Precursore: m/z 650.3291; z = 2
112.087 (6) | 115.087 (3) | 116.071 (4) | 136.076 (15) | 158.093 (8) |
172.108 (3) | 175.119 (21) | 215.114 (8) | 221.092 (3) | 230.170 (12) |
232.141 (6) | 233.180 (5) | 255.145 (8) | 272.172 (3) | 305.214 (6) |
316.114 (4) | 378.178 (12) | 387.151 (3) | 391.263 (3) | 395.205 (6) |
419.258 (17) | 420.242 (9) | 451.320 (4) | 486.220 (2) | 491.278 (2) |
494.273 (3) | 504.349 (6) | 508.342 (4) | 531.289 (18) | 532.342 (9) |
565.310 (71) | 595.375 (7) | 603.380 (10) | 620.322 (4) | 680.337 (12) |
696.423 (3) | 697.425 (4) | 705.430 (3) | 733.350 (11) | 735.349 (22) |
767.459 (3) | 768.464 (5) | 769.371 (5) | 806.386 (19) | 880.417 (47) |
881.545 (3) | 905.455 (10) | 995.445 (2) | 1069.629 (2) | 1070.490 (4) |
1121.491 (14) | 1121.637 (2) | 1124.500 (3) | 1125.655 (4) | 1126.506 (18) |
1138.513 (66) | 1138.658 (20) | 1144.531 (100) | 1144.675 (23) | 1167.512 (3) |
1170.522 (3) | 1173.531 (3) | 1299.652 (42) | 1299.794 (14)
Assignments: 175.119 -> y1 +R, 232.141 -> y2 +G, 395.205 -> y3 +Y, 494.273 -> y4 +V, 565.310 -> y5 +A, 680.337 -> y6 +D, 880.417 -> y8 +AE, 420.242 -> b1 +[TMTpro]-D, 491.278 -> b2 +A, 620.322 -> b3 +E, 735.349 -> b4 +D, 806.386 -> b5 +A, 905.455 -> b6 +V, 158.093 -> y1-17, 215.114 -> y2-17, 378.178 -> y3-17, 1299.652 -> precursor, 316.114 -> AED internal, 387.151 -> AEDA internal, 112.087 -> imm R-17, 136.076 -> imm Y, 305.214 -> cleaved tag
Proposed peptide: [TMTpro]-DAEDAVYGR (almost certain)
Modifications: a TMTpro tag on the N-terminus; Elemental formula: C49[13C]7H87N13[15N]2O20; Precursor mass error: +0.7 ppm; Organism: Homo sapiens; Order taken from the database: none

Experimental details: This one is from Homo sapiens. The study seeks molecular signatures of myocardial recovery (reverse remodeling) after left ventricular assist device support in heart failure. Paired pre- and post-LVAD myocardial samples from responders and non-responders, plus non-failing control hearts, were profiled by RNA-seq and TMT proteomics and phosphoproteomics, with follow-up in rodent cardiomyocytes and engineered heart tissues. Proteins were subjected to digestion with trypsin. For these measurements the instrument was Q Exactive HF-X. Peaks come from MaxQuant's processed lists, in which most multiply charged fragments are given as 1+.